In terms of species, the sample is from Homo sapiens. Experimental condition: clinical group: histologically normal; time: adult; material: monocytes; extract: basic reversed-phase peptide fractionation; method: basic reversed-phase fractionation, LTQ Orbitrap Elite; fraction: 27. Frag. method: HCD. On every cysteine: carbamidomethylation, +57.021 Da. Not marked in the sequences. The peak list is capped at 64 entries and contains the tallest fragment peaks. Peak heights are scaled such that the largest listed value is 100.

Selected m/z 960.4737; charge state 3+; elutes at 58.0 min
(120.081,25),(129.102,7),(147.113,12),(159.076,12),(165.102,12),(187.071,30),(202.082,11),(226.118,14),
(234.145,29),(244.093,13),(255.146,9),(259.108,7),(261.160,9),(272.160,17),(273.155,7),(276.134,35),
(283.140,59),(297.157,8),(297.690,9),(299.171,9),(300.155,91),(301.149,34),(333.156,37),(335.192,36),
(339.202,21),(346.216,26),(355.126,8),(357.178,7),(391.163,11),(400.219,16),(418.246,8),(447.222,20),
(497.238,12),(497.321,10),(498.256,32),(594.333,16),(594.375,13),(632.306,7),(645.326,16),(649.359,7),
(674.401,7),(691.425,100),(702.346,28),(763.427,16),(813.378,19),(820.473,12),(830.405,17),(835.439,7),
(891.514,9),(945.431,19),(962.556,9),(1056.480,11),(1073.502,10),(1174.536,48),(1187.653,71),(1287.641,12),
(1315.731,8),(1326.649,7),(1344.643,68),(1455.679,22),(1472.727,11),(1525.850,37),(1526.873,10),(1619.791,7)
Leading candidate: [+43.0058]-ASVVDQDSFSGFAPLQPQAAEPPPRPK
Posterior probability: 90%
PTMs: carbamylation on the N-terminus | Calculated mass: 2878.4250 Da | Precursor error: -8.9 ppm | Explained intensity: 45% | Protein: Neutrophil cytosol factor 2 (NCF2, P19878) | Protein's organism: Homo sapiens | Neutral mass: 2878.399 Da | Order not shown by the fragments: A1-S2, D5-A13, P14-L15, P17-Q18, P24-P26
Peaks accounted for:
(120.081,25) Imm-F,(129.102,7) y1-H2O+,(147.113,12) y1+,(159.076,12) unassigned,(165.102,12) unassigned,(187.071,30) unassigned,(202.082,11) b2+,(226.118,14) unassigned,
(234.145,29) unassigned,(244.093,13) unassigned,(255.146,9) unassigned,(259.108,7) unassigned,(261.160,9) unassigned,(272.160,17) unassigned,(273.155,7) a3+,(276.134,35) int(GFA),
(283.140,59) b3-H2O+,(297.157,8) int(PQA),(297.690,9) y5++,(299.171,9) unassigned,(300.155,91) unassigned,(301.149,34) b3+,(333.156,37) unassigned,(335.192,36) unassigned,
(339.202,21) int(PLQ),(346.216,26) y6++,(355.126,8) unassigned,(357.178,7) unassigned,(391.163,11) unassigned,(400.219,16) b4+,(418.246,8) unassigned,(447.222,20) unassigned,
(497.238,12) b5-H2O+,(497.321,10) y4+,(498.256,32) unassigned,(594.333,16) y11++,(594.375,13) y5+,(632.306,7) unassigned,(645.326,16) unassigned,(649.359,7) y12-H2O++,
(674.401,7) y6-NH3+,(691.425,100) y6+,(702.346,28) unassigned,(763.427,16) y14++,(813.378,19) unassigned,(820.473,12) y7+,(830.405,17) unassigned,(835.439,7) unassigned,
(891.514,9) y8+,(945.431,19) unassigned,(962.556,9) y9+,(1056.480,11) unassigned,(1073.502,10) unassigned,(1174.536,48) unassigned,(1187.653,71) y11+,(1287.641,12) unassigned,
(1315.731,8) y12+,(1326.649,7) unassigned,(1344.643,68) unassigned,(1455.679,22) unassigned,(1472.727,11) unassigned,(1525.850,37) y14+,(1526.873,10) unassigned,(1619.791,7) unassigned